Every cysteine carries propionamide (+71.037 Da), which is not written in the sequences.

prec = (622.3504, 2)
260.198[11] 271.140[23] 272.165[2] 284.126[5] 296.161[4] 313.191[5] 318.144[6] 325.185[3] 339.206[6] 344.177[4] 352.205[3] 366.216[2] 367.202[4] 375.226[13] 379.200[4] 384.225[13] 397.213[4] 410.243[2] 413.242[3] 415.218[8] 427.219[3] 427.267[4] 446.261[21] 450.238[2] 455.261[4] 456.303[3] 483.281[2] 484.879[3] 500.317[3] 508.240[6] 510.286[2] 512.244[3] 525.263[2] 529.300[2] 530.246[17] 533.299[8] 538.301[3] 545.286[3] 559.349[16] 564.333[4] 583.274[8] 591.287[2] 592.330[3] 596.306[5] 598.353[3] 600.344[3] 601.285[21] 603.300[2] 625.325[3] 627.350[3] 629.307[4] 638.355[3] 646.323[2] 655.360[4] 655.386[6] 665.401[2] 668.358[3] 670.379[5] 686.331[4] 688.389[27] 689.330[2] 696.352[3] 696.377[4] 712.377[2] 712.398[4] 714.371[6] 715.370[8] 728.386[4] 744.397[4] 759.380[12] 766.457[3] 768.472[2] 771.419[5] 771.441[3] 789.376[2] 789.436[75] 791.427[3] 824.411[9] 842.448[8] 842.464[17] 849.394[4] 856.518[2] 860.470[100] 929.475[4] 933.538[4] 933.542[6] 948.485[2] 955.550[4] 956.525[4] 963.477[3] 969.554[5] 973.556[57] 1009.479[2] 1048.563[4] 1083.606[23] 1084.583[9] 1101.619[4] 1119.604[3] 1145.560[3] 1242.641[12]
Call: AAQLATEIADIK (near certain, 99%)
Mods: none | Calculated monoisotopic mass: 1242.6820 Da | Precursor error: +3.4 ppm | Bond coverage: 9 of 11 | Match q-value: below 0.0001 | Organism: Homo sapiens
Assignments: 260.198 (y(2)+), 375.226 (y(3)+), 446.261 (y(4)+), 559.349 (y(5)+), 688.389 (y(6)+), 789.436 (y(7)+), 860.470 (y(8)+), 973.556 (y(9)+), 1101.619 (y(10)+), 271.140 (b(3)+), 384.225 (b(4)+), 455.261 (b(5)+), 670.379 (y(6)-H2O+), 771.419 (y(7)-H2O+), 842.464 (y(8)-H2O+), 955.550 (y(9)-H2O+), 956.525 (y(9)-NH3+), 1083.606 (y(10)-H2O+), 1084.583 (y(10)-NH3+), 366.216 (b(4)-H2O+), 367.202 (b(4)-NH3+), 538.301 (b(6)-H2O+), 427.267 (a(5)+), 413.242 (int. IADI), 415.218 (int. LATE)

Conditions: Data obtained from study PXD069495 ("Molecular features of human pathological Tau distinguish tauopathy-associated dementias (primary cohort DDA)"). The sample was sourced from Homo sapiens. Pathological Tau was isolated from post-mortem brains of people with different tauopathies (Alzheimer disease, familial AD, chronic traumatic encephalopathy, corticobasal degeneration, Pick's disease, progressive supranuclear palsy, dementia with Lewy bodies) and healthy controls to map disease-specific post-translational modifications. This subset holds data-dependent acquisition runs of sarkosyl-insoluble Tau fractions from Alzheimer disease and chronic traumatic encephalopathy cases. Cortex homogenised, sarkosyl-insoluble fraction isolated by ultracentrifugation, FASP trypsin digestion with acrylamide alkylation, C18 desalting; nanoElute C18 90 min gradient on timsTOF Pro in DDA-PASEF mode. The sample: material: cerebral cortex; clinical group: Alzheimer disease; extract: sarkosyl-insoluble fraction. The enzyme used for digestion was trypsin. Note that the instrument was timsTOF Pro.